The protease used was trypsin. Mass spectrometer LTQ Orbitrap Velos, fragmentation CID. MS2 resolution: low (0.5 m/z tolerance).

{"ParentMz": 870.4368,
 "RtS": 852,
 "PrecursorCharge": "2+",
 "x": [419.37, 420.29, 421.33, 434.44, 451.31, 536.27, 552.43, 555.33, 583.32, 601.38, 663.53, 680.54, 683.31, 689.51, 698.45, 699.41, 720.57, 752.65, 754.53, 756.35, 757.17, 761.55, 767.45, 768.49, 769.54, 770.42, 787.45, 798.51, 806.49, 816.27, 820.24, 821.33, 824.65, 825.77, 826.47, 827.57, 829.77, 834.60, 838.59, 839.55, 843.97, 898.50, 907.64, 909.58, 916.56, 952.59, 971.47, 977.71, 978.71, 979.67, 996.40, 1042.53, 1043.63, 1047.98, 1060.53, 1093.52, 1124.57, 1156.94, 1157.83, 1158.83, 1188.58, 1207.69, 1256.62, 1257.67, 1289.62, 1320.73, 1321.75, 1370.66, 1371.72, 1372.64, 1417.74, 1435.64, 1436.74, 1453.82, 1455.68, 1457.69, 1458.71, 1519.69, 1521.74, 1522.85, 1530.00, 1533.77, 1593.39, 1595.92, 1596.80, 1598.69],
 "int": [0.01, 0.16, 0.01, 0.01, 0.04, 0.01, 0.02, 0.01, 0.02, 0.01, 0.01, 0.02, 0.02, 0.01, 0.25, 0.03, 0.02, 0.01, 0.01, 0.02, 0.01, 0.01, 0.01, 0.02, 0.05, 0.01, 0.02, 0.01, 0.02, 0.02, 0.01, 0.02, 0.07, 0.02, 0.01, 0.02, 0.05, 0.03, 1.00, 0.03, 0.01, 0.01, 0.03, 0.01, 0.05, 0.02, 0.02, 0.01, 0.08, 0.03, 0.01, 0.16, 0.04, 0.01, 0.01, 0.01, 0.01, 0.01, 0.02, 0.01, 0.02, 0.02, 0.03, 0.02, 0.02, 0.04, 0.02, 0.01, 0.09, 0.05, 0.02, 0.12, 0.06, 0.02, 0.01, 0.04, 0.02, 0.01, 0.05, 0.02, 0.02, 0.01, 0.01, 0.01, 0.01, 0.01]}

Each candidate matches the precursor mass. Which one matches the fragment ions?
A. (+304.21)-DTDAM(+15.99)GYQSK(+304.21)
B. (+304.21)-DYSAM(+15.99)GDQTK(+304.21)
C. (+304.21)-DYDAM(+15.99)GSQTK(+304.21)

The answer is C. Matched b and y fragment ions: 6 for A, 11 for B and 17 for C.

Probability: 0.99
Marked peaks:
mz,ion
698.45,b3
420.29,b1
1042.53,y7 or b7-H2O
824.65,y5
769.54,b4
916.56,b5
1320.73,y9
451.31,y1
699.41,b3 13C
583.32,b2
552.43,y2
825.77,y5 13C
1188.58,b8
1321.75,y9 13C
971.47,y6
770.42,b4 13C
421.33,b1 13C